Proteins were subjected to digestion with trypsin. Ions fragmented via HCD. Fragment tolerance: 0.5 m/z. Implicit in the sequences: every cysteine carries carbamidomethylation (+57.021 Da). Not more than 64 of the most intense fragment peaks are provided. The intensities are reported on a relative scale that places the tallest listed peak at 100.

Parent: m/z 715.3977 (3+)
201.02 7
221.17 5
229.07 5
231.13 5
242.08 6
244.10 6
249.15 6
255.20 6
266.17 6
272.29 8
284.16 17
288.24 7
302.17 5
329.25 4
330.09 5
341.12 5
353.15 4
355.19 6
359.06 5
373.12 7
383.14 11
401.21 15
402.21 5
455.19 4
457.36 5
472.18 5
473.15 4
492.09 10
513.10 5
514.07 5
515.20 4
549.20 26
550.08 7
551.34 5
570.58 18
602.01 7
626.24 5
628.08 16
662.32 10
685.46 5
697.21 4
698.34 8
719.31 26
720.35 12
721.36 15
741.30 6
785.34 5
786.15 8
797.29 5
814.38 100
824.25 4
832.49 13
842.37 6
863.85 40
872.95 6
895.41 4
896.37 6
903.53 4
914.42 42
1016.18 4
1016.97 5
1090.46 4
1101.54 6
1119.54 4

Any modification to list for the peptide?
Modifications to report: none.

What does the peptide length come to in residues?
20 residues.

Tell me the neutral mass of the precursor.
It is 2143.171 Da, since (m/z − 1.00728) × 3 gives that value.

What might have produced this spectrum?
LGFTVGEADDLLVVTVPSRR (high)

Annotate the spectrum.
  401.21 b4-H2O or y3-NH3
  570.58 y10++
  628.08 y11++
  685.46 y12++
  721.36 y13++
  814.38 y7
  863.85 y16++ or b17++
  914.42 y17++
  1016.18 y19++